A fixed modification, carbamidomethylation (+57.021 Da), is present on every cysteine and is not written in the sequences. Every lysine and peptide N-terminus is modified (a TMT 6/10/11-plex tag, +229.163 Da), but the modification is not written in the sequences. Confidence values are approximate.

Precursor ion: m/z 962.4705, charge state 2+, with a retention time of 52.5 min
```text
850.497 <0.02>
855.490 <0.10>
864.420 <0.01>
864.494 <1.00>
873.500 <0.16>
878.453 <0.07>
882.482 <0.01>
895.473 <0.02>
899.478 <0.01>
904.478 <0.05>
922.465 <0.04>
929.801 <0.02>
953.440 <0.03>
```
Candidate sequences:
1. S(+79.97)NENTIIS(+79.97)RGSK - doubtful
2. S(+79.97)NENTIISRGS(+79.97)K - doubtful
3. SNENTIIS(+79.97)RGS(+79.97)K - doubtful
Same sequence; the site is what is uncertain.
Neutral mass: 1922.926 Da
Fragment matches under the best match: no assignments

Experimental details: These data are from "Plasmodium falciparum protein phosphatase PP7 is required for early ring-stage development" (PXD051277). The sample was obtained from Plasmodium falciparum 3D7. Sample conditions: strain: 3D7 DiCre PP7-HA:loxP; material: schizonts (saponin-lysed parasite pellet); medium: RPMI 1640 with Albumax II in human erythrocytes; extract: SMOAC phosphopeptide enrichment, basic reversed-phase fractionation; tmt channels: vehicle (DMSO) vs rapamycin-induced PP7 disruption, 5 each; fraction: fraction 4. The protease used was trypsin. These are CID spectra acquired on Orbitrap Eclipse.